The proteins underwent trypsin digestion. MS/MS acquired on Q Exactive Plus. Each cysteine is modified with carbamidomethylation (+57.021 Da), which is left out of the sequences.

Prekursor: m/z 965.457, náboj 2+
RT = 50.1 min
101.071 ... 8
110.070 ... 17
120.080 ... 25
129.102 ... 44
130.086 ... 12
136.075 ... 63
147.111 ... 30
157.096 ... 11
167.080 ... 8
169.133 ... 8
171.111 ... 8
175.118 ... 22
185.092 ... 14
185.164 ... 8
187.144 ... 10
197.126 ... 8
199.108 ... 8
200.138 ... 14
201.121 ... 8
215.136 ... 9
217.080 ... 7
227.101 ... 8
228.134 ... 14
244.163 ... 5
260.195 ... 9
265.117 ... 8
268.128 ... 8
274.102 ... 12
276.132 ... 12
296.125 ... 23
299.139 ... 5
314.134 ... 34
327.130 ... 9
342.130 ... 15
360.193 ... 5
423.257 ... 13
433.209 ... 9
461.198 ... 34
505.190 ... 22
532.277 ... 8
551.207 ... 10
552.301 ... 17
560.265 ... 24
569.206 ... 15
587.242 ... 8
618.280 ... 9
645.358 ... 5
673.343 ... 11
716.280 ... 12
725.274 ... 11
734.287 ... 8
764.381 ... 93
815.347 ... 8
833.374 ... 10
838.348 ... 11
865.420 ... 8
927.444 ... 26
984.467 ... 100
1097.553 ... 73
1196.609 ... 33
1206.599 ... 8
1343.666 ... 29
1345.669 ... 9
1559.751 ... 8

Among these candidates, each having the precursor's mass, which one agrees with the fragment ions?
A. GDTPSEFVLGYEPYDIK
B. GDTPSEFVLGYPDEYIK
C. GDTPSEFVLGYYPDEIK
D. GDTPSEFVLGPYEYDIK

Candidate B: GDTPSEFVLGYPDEYIK. Match counts for b and y ions: 13 for A, 15 for B, 13 for C and 12 for D.

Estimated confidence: 0.99
Annotation: y1+ = 147.111, y2+ = 260.195, y3+ = 423.257, y4+ = 552.301, y6+ = 764.381, y7+ = 927.444, y8+ = 984.467, y9+ = 1097.553, y10+ = 1196.609, y11+ = 1343.666, y13+ = 1559.751, b3+ = 274.102, b6+ = 587.242, b7+ = 734.287, b8+ = 833.374, y1-H2O+ = 129.102, y1-NH3+ = 130.086, b6-H2O+ = 569.206, b7-H2O+ = 716.280, b8-H2O+ = 815.347, internal PS-CO = 157.096, internal PS-H2O = 167.080, internal LG = 171.111, internal PS = 185.092, internal TP = 199.108, internal DT = 217.080, internal DTP-H2O = 296.125, internal DTP = 314.134, internal PDE = 342.130, internal PSEF = 461.198, internal YPDE = 505.190, internal PSEFV = 560.265, immonium F = 120.080, immonium Y = 136.075